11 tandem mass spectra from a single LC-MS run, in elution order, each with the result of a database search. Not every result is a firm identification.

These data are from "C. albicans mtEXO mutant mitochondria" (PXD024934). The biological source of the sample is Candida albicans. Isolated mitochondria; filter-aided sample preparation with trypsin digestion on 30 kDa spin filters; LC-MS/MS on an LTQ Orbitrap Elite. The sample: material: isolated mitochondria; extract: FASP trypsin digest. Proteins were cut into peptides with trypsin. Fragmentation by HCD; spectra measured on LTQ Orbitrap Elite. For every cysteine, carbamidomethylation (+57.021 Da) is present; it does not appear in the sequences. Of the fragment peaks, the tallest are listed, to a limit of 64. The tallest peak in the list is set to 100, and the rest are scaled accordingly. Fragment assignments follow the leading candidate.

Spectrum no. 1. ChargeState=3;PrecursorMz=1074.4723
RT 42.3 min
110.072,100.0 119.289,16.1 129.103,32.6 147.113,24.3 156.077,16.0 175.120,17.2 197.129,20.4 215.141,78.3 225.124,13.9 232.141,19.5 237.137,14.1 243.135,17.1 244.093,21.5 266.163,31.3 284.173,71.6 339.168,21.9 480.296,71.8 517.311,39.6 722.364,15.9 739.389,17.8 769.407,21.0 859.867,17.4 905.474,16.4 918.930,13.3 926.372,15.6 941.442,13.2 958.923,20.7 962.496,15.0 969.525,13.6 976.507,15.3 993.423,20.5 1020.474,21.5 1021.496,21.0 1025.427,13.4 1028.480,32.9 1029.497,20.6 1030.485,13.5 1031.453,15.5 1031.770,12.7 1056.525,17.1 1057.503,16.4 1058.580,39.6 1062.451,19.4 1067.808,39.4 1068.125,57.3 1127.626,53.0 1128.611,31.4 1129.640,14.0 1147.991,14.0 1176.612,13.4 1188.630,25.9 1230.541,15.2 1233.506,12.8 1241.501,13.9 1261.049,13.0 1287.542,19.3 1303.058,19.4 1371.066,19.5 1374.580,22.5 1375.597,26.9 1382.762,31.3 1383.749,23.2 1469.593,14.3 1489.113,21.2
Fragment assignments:
147.113 y1 +K
284.173 y2 +H
480.296 y4 +PV
739.389 y6 +QM
941.442 y8 +SD
1028.480 y9 +S
1230.541 y11 +SD
1287.542 y12 +G
1374.580 y13 +S
958.923 y18(2+)
1303.058 y24(2+)
1489.113 y27(2+) +NEE
243.135 b2 +EI
926.372 b8
129.103 y1-H2O
266.163 y2-H2O
232.141 y4-NH3(2+)
722.364 y6-NH3
225.124 b2-H2O
339.168 b3-H2O
215.141 a2
1067.808 parent-H2O(3+)
1068.125 parent-NH3(3+)
197.129 int. PV
244.093 int. NE
110.072 imm(H)
Peptide matches: {"EINEESSHFTEGNKDQSGSDSSDQMPVHK at M+2": "90%"}
Cleavages seen: 13 of 28
Protein match: Uncharacterized protein (CAALFM_C301680CA, A0A1D8PJ88)
Protein's organism: Candida albicans
Neutral mass: 3220.395 Da (M+2 peak)

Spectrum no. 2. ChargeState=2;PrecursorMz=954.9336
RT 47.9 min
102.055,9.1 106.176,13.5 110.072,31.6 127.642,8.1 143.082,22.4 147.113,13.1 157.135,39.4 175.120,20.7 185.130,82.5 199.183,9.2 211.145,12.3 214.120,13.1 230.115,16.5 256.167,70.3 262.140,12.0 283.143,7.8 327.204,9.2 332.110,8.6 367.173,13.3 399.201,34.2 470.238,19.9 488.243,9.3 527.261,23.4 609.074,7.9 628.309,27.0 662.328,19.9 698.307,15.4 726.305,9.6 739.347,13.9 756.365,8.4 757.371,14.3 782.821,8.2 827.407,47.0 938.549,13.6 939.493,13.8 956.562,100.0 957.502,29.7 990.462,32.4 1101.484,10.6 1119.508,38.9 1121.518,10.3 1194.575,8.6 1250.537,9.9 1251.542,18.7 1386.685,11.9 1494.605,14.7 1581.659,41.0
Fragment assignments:
147.113 y1 +K
262.140 y2 +D
399.201 y3 +H
470.238 y4 +A
527.261 y5 +G
628.309 y6 +T
756.365 y7 +Q
827.407 y8 +A
990.462 y9 +Y
1119.508 y10 +E
1250.537 y11 +M
1494.605 y13 +DE
1581.659 y14 +S
185.130 b2 +IA
256.167 b3 +A
327.204 b4 +A
739.347 y7-NH3
782.821 y14-NH3(2+)
157.135 a2
143.082 int. AA
214.120 int. AAA
230.115 int. QT
332.110 int. SDE
367.173 int. TGAH
102.055 imm(E)
110.072 imm(H)
757.371 y7 13C
1251.542 y11 13C
Peptide matches: {"IAAASDEMEYAQTGAHDK at M+1": "99%"}
Cleavages seen: 15 of 17
Protein match: Guanylate kinase (GUK1, A0A1D8PNS0)
Protein's organism: Candida albicans
Neutral mass: 1907.853 Da (M+1 peak)

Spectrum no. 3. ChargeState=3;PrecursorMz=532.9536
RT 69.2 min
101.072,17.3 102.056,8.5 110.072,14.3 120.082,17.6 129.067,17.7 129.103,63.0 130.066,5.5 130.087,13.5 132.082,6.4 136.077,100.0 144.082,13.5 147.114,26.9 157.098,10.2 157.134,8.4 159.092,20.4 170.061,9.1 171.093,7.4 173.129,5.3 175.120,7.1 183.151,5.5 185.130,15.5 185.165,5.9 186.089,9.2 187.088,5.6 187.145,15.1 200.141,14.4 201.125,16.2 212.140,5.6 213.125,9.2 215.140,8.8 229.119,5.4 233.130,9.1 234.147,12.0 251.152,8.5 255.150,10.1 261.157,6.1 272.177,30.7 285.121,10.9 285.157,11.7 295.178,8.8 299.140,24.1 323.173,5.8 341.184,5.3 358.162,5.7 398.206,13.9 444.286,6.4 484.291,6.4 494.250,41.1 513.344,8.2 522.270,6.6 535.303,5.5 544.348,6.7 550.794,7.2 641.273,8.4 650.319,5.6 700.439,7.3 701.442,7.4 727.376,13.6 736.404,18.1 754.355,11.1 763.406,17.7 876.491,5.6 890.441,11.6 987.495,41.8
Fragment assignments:
147.114 y1 +K
261.157 y2 +N
544.348 y5 +AVI
251.152 b2 +HI
129.103 y1-H2O
130.087 y1-NH3
101.072 imm(Q)
102.056 imm(E)
110.072 imm(H)
Peptide matches: {"HISSQQELEAVINK at M+1": "45%"}
Neutral mass: 1595.839 Da (M+1 peak)

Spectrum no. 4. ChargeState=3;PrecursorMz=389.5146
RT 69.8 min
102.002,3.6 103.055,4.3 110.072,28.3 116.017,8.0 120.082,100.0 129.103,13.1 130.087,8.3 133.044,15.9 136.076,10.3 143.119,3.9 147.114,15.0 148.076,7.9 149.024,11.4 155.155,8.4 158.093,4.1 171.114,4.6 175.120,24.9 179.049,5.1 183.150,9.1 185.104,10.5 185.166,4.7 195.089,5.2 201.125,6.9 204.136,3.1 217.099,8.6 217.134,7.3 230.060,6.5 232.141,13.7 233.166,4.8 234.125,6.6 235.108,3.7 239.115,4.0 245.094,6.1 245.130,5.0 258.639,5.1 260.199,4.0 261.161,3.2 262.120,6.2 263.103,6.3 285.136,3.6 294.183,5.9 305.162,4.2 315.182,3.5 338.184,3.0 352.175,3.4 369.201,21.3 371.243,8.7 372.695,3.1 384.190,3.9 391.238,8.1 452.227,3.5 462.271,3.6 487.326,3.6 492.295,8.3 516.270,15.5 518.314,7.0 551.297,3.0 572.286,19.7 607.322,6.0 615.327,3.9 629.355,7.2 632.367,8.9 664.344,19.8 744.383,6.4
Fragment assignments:
175.120 y1 +R
232.141 y2 +G
369.201 y3 +H
185.104 y3(2+)
516.270 y4 +F
258.639 y4(2+)
629.355 y5 +L
315.182 y5(2+)
744.383 y6 +D
372.695 y6(2+)
158.093 y1-NH3
352.175 y3-NH3
133.044 a1
195.089 int. HG
233.166 int. LF-CO
234.125 int. NF-CO
235.108 int. FD-CO
261.161 int. LF
262.120 int. NF
263.103 int. FD
285.136 int. FH
110.072 imm(H)
120.082 imm(F)
Peptide matches: {"CNFDLFHGR at M+1": "99%"}
Cleavages seen: 6 of 8
Protein match: NADH dehydrogenase (Ubiquinone) complex I, assembly factor 6 (NDU1, A0A1D8PJ15)
Protein's organism: Candida albicans
Neutral mass: 1165.522 Da (M+1 peak)

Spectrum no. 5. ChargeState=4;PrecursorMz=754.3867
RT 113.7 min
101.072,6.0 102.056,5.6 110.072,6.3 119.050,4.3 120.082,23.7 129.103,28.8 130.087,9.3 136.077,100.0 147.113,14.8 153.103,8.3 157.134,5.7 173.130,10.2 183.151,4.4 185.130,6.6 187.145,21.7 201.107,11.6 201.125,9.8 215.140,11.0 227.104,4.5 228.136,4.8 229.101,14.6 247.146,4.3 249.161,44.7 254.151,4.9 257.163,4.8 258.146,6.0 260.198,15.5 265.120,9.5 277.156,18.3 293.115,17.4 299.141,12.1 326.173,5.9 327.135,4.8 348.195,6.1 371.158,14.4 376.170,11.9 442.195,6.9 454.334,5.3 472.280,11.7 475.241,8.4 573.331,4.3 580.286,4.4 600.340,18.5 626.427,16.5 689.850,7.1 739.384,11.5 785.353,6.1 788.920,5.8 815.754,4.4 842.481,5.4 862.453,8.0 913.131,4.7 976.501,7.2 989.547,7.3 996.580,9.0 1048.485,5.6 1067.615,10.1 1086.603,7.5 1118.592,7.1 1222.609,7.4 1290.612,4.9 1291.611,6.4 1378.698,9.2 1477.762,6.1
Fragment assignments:
147.113 y1 +K
600.340 y5
842.481 y7 +NK
989.547 y8 +F
1118.592 y9 +E
277.156 b2 +IY
129.103 y1-H2O
130.087 y1-NH3
257.163 y2-H2O
258.146 y2-NH3
249.161 a2
326.173 int. PEV
101.072 imm(Q)
102.056 imm(E)
110.072 imm(H)
120.082 imm(F)
136.077 imm(Y)
Peptide matches: {"IYYELSNQHLYLDELEFNKPEVQK at M+2": "85%"}
Cleavages seen: 6 of 23
Protein match: M-AAA protease subunit (CAALFM_C200700WA, Q5AD10)
Protein's organism: Candida albicans
Neutral mass: 3013.518 Da (M+2 peak)

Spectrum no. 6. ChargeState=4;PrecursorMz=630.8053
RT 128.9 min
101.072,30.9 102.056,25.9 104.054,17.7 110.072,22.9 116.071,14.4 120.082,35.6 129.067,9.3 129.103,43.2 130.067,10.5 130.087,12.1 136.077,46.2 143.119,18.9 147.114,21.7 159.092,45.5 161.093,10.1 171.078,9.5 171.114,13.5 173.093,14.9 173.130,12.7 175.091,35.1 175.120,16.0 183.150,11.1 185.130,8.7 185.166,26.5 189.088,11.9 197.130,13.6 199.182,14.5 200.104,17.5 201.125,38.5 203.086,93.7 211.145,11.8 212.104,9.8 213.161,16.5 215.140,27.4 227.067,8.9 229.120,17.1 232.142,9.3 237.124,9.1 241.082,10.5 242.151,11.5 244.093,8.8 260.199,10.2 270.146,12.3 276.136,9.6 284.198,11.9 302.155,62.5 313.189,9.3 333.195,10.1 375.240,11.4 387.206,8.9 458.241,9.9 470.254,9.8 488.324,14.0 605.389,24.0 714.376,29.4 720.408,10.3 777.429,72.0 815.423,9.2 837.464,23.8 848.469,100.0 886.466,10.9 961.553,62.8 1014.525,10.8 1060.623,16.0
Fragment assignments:
147.114 y1 +K
333.195 y2 +W
470.254 y3 +H
714.376 y5 +PF
815.423 y6 +T
886.466 y7 +A
1014.525 y9 +GA
276.136 b2 +QF
129.103 y1-H2O
130.087 y1-NH3
458.241 b4-H2O
101.072 a1
102.056 imm(E)
110.072 imm(H)
120.082 imm(F)
159.092 imm(W)
Peptide matches: {"QFSLQEDQEVWNGAATPFHWK at M+2": "85%"}
Cleavages seen: 8 of 20
Protein match: Peroxisomal catalase (CAT1, O13289)
Protein's organism: Candida albicans
Neutral mass: 2519.192 Da (M+2 peak)

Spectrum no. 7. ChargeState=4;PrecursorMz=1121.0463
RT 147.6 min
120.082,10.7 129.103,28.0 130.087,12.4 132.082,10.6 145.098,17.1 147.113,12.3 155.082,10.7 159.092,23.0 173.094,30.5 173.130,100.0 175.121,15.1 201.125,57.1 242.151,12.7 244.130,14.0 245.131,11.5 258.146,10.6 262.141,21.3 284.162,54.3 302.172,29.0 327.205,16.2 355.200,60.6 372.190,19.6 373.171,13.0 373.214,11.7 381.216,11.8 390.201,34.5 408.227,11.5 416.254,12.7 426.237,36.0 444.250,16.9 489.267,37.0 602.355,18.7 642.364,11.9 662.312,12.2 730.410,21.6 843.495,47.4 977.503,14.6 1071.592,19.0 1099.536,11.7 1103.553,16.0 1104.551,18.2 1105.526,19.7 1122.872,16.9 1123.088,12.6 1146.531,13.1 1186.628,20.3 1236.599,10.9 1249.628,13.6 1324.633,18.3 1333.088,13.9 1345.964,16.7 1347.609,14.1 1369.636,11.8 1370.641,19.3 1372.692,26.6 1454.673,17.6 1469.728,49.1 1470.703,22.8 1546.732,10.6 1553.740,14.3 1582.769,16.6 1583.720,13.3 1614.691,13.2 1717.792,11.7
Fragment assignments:
147.113 y1 +K
262.141 y2 +D
390.201 y3 +Q
489.267 y4 +V
602.355 y5 +I
730.410 y6 +Q
843.495 y7 +L
1071.592 y9 +EV
1186.628 y10 +D
1372.692 y11 +W
1345.964 y35(3+)
1369.636 y36(3+) +A
201.125 b2 +SL
302.172 b3 +T
373.214 b4 +A
444.250 b5 +A
129.103 y1-H2O
130.087 y1-NH3
244.130 y2-H2O
372.190 y3-H2O
373.171 y3-NH3
284.162 b3-H2O
355.200 b4-H2O
426.237 b5-H2O
173.130 a2
416.254 a5
145.098 int. TA-CO
155.082 int. TA-H2O
173.094 int. TA
242.151 int. LQ
258.146 int. GSI
159.092 imm(W)
Peptide matches: {"SLTAAPEGSIVLLHACCHNPTGM[+15.9949]DLTSEQWDEVLQIVQDK at M+2": "80%"}
Neutral mass: 4480.156 Da (M+2 peak)

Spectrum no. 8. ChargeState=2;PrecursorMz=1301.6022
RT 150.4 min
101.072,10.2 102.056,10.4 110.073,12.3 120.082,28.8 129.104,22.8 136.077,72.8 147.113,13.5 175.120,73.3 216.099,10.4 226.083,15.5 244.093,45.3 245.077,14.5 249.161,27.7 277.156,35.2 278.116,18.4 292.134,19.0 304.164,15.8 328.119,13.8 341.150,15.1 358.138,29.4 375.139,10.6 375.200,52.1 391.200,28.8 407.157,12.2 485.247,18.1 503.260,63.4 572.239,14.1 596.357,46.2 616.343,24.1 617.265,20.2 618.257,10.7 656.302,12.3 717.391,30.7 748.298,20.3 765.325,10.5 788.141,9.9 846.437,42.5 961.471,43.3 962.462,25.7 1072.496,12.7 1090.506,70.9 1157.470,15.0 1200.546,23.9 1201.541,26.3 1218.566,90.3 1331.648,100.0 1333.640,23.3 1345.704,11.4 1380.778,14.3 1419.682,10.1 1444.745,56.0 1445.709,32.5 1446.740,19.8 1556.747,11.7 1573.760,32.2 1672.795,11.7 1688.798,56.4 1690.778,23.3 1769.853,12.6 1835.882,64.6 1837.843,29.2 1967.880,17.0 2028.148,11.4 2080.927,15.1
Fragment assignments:
175.120 y1 +R
304.164 y2 +E
375.200 y3 +A
503.260 y4 +Q
616.343 y5 +I
717.391 y6 +T
846.437 y7 +E
961.471 y8 +D
1090.506 y9 +E
1218.566 y10 +Q
1331.648 y11 +L
1444.745 y12 +L
1573.760 y13 +E
1688.798 y14 +D
1835.882 y15 +F
2080.927 y17 +NM
277.156 b2 +LY
391.200 b3 +N
765.325 b6 +ENM
485.247 y4-H2O
1072.496 y9-H2O
1200.546 y10-H2O
1201.541 y10-NH3
1556.747 y13-NH3
617.265 b5-NH3
748.298 b6-NH3
249.161 a2
216.099 int. NE-CO
226.083 int. NE-H2O
244.093 int. NE
245.077 int. DE
278.116 int. YN
358.138 int. NEN
407.157 int. YNE
101.072 imm(Q)
102.056 imm(E)
120.082 imm(F)
136.077 imm(Y)
Peptide matches: {"LYNENMFDELLQEDETIQAER at M+2": "99%"}
Cleavages seen: 18 of 20
Protein match: dynamin GTPase (DNM1, A0A1D8PKC9)
Protein's organism: Candida albicans
Neutral mass: 2601.190 Da (M+2 peak)

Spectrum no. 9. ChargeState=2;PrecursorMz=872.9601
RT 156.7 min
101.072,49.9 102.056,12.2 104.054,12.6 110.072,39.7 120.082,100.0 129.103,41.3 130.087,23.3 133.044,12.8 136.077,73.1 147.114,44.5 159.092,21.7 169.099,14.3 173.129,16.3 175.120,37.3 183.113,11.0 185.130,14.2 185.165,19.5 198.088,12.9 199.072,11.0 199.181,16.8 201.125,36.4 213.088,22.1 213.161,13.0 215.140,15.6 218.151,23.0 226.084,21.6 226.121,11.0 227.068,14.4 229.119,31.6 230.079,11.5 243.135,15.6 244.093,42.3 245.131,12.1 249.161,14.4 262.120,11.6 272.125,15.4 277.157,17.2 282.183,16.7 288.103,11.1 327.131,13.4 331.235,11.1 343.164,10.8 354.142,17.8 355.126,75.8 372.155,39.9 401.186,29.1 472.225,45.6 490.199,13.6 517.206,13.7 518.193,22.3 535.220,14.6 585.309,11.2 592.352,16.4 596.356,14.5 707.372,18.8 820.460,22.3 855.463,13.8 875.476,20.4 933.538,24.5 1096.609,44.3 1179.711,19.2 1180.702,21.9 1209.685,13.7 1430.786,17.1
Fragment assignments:
147.114 y1 +K
218.151 y2 +A
331.235 y3 +I
592.352 y5 +NF
707.372 y6 +D
820.460 y7 +L
933.538 y8 +L
1096.609 y9 +Y
1209.685 y10 +L
244.093 b2 +QD
372.155 b3 +Q
535.220 b4 +Y
129.103 y1-H2O
130.087 y1-NH3
201.125 y2-NH3
226.084 b2-H2O
227.068 b2-NH3
354.142 b3-H2O
355.126 b3-NH3
517.206 b4-H2O
518.193 b4-NH3
101.072 a1
185.130 int. IA
229.119 int. LD
230.079 int. DN
249.161 int. YL-CO
262.120 int. NF
277.157 int. YL
343.164 int. LDN
120.082 imm(F)
136.077 imm(Y)
Peptide matches: {"QDQYLYLLDNFIAK at M+1": "99%"}
Cleavages seen: 11 of 13
Protein match: Dck1p (DCK1, A0A1D8PH11)
Protein's organism: Candida albicans
Neutral mass: 1743.906 Da (M+1 peak)

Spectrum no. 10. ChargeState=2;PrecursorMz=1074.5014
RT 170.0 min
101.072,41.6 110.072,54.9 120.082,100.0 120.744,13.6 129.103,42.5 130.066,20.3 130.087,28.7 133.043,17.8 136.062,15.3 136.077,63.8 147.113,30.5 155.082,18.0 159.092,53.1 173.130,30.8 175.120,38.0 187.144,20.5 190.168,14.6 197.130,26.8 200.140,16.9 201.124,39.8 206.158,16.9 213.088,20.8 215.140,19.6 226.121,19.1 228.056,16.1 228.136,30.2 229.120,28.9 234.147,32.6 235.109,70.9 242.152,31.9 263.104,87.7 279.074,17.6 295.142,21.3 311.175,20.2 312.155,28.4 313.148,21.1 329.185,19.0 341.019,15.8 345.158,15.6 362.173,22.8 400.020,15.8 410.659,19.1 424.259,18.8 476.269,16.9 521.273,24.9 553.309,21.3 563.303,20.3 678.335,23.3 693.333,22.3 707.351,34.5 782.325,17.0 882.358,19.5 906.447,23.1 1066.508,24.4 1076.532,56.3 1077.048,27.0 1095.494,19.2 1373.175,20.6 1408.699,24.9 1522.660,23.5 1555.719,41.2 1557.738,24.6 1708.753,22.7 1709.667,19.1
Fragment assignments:
147.113 y1 +K
234.147 y2 +S
521.273 y4 +TW
707.351 y5 +W
1555.719 y12
263.104 b2 +DF
362.173 b3 +V
129.103 y1-H2O
130.087 y1-NH3
235.109 a2
101.072 imm(Q)
120.082 imm(F)
136.077 imm(Y)
159.092 imm(W)
Peptide matches: {"DFVETPSQMLEYWTWSK at M+1": "75%"}
Neutral mass: 2146.988 Da (M+1 peak)

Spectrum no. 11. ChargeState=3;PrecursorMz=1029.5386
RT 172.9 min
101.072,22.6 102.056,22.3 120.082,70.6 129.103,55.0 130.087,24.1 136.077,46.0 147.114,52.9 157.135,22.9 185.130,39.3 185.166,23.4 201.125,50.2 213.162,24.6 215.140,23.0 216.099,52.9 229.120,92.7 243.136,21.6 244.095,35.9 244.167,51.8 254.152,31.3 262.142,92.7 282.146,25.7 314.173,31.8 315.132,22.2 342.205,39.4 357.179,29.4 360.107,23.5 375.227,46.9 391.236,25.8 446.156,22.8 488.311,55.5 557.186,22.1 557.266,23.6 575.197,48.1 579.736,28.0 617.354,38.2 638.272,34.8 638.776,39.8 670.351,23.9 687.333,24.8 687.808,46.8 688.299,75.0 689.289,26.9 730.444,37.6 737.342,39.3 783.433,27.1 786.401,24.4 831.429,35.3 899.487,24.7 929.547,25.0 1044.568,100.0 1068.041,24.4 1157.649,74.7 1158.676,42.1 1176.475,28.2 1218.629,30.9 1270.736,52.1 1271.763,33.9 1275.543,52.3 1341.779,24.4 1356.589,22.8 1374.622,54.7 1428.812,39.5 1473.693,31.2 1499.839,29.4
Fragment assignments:
147.114 y1 +K
262.142 y2 +D
375.227 y3 +I
488.311 y4 +L
617.354 y5 +E
730.444 y6 +L
929.547 y8 +QA
1044.568 y9 +D
1157.649 y10 +L
1270.736 y11 +L
1341.779 y12 +A
1428.812 y13 +S
1499.839 y14 +A
216.099 b2 +SQ
446.156 b4 +DD
575.197 b5 +E
1176.475 b12
1275.543 b13 +V
1374.622 b14 +V
1473.693 b15 +V
129.103 y1-H2O
130.087 y1-NH3
557.186 b5-H2O
1356.589 b14-H2O
157.135 int. LA-CO
185.130 int. LA
185.166 int. VL-CO
201.125 int. LD-CO
213.162 int. VL
215.140 int. EI-CO
229.120 int. LD
243.136 int. EI
244.095 int. QD
314.173 int. ALE
315.132 int. DQA
342.205 int. LLD
357.179 int. LDQ
360.107 int. DDE
101.072 imm(Q)
102.056 imm(E)
Peptide matches: {"SQDDEIGDGTTGVVVLASALLDQALELIDK at M+1": "99%"}
Cleavages seen: 20 of 29
Protein match: T-complex protein 1 subunit epsilon (CCT5, Q59Z12)
Protein's organism: Candida albicans
Neutral mass: 3085.594 Da (M+1 peak)